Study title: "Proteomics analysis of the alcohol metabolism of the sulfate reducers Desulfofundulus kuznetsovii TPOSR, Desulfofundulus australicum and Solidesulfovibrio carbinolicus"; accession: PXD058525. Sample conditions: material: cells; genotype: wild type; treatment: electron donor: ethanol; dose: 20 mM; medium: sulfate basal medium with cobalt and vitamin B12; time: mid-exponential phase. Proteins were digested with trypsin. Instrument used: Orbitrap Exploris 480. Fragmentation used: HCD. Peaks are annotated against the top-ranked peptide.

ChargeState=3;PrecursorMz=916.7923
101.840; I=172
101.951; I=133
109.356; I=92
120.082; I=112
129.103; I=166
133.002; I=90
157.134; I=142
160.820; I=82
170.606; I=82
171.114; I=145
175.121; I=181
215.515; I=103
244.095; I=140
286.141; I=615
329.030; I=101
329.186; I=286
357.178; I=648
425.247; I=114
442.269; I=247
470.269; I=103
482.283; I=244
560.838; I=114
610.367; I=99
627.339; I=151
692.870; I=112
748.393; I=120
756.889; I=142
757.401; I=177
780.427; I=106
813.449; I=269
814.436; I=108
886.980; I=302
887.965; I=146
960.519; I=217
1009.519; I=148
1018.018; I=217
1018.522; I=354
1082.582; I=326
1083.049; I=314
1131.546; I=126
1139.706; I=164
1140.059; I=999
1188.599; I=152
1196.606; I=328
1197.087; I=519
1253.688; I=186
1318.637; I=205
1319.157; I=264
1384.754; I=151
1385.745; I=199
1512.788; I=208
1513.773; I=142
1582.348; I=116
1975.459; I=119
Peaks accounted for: 1140.06 [y19++] | 357.18 [b4] | 286.14 [b3] | 1018.52 [y17++ M+1] | 1196.61 [y20++] | 886.98 [y15++] | 329.19 [a4] | 813.45 [y14++] | 442.27 [a5] | 482.28 [y4] | 960.52 [y16++] | 1018.02 [y17++] | 1512.79 [y13] | 1253.69 [y11] | 175.12 [y1] | 627.34 [y11++] | 1384.75 [y12] | 1009.52 [y17-NH3++] | 171.11 [b2] | 756.89 [y13++] | 244.10 [GDA internal] | 1131.55 [y19-NH3++] | 748.39 [y13-NH3++] | 120.08 [Imm-F] | 692.87 [y12++] | 470.27 [b5] | 610.37 [y5]
Best hit: LGDAIDEDFFLQMNGPEVFKHAVR 0.99
Monoisotopic mass: 2747.3377 Da; Explained intensity: 61%; Bond coverage: 14 of 23; Neutral mass: 2747.355 Da; Residues the ladder does not order: L1-G2, D6-E7, N14-F19, H21-V23